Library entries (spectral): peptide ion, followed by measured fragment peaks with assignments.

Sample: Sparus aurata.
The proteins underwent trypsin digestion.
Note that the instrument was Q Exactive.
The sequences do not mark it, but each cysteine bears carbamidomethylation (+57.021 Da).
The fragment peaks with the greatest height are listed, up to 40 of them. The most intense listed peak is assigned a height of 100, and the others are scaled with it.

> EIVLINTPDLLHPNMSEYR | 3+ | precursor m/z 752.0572
    (896.387,100) y7
    (215.138,72) a2
    (243.133,62) b2
    (201.122,60) int. DL-CO
    (736.350,43) y12²⁺
    (1033.445,38) y8
    (342.201,37) b3
    (175.118,37) y1
    (229.117,31) int. DL
    (628.338,31)
    (1245.701,29)
    (1471.693,25) y12
    (900.439,24) y15²⁺
    (843.893,22) y14²⁺
    (185.164,22) int. IV-CO
    (183.112,20)
    (197.127,19)
    (199.179,19)
    (213.159,19) int. IV
    (338.180,19) y2
    (324.190,18) b3-H2O
    (239.149,18)
    (326.168,17) int. PDL
    (240.133,16)
    (171.112,16)
    (228.133,15) int. IN
    (899.435,15)
    (216.097,15) int. NT
    (249.158,15)
    (173.128,14)
    (787.372,14)
    (990.505,14)
    (834.890,14) y14-H2O²⁺
    (455.284,14) b4
    (159.091,14)
    (200.138,13) int. IN-CO
    (1146.530,13) y9
    (242.149,13)
    (169.132,12)
    (956.979,12) y16²⁺
P(correct): 99%

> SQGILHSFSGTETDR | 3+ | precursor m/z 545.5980
    (129.102,100)
    (175.118,98) y1
    (999.431,91) y9
    (120.080,78) imm(F)
    (147.112,72)
    (136.075,70)
    (215.138,52)
    (179.047,51)
    (216.097,51) b2
    (765.331,50) y7
    (130.086,47)
    (568.749,41) y10²⁺
    (912.400,38) y8
    (710.343,37) y13²⁺
    (181.060,36)
    (197.127,35)
    (143.117,35) int. GI-CO
    (187.143,28)
    (678.300,28) y6
    (201.122,27)
    (173.128,27)
    (559.744,25) y10-H2O²⁺
    (251.149,25) int. LH
    (159.076,24) int. GT
    (848.468,24)
    (171.112,23) int. GI
    (290.078,22)
    (732.354,22)
    (199.070,22) b2-NH3
    (372.222,22)
    (1136.490,21) y10
    (183.112,21)
    (133.042,20)
    (199.179,19)
    (391.191,19) y3
    (765.859,18) y14-NH3²⁺
    (158.092,18) y1-NH3
    (131.081,18) int. GT-CO
    (520.233,18) y4
    (173.091,17)
P(correct): 99%

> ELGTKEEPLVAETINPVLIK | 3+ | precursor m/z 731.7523
    (997.517,100) b9
    (215.138,84) a2
    (227.101,83) int. EP
    (228.133,80) int. IN
    (683.440,70) y6
    (897.573,69) y8
    (1097.660,69) y10
    (159.091,68)
    (935.515,68)
    (569.400,66) y5
    (201.122,59)
    (197.127,59) int. PV
    (274.102,57)
    (1033.575,57)
    (979.506,51) b9-H2O
    (173.128,50)
    (175.118,50)
    (1026.616,49) y9
    (787.378,46) b7
    (340.184,45) int. EPL
    (796.526,45) y7
    (212.102,44) int. NP
    (1048.597,41)
    (575.340,41)
    (769.370,41) b7-H2O
    (187.144,41) y3²⁺
    (1032.571,40)
    (260.195,40) y2
    (201.086,39) int. AE
    (242.149,39)
    (256.091,39)
    (373.280,37) y3
    (243.133,37) b2
    (200.138,36) int. IN-CO
    (532.187,35)
    (310.212,35) int. PLV
    (183.148,30)
    (871.366,30)
    (169.133,30) int. PV-CO
    (943.499,30)
P(correct): 99%